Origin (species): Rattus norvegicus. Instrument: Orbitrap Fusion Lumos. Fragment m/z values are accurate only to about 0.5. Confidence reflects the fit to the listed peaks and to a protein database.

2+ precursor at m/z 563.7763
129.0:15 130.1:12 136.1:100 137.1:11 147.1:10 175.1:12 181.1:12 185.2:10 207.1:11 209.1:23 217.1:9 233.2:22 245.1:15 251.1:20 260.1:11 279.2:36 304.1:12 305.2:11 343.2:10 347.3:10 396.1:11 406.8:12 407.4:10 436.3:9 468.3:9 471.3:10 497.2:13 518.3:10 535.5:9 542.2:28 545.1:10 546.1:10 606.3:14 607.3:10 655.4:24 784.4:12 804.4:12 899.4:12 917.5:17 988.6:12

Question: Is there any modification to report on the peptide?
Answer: Yes, the following: oxidation on M7.

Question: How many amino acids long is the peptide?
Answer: 9 residues long.

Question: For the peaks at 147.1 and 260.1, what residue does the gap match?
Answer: A difference of 113.0 is observed; it matches leucine or isoleucine (L/I), residue mass 113.1.

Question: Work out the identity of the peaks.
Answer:
  147.1 y1
  260.1 y2
  407.4 y3
  606.3 y5
  279.2 b2
  129.0 y1-H2O
  518.3 y4-NH3
  251.1 a2

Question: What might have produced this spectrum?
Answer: YDELAQM[Oxidation]LK
Confidence: very strong

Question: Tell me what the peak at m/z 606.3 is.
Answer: m/z 606.3 is assigned as y5, that is, the last 5 residues (AQMLK), charge 1+.

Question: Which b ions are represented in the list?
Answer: b2.

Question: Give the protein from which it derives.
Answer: Monoglyceride lipase (Mgll, Q8R431), residues 58 to 66.

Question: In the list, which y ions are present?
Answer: y1, y2, y3 and y5.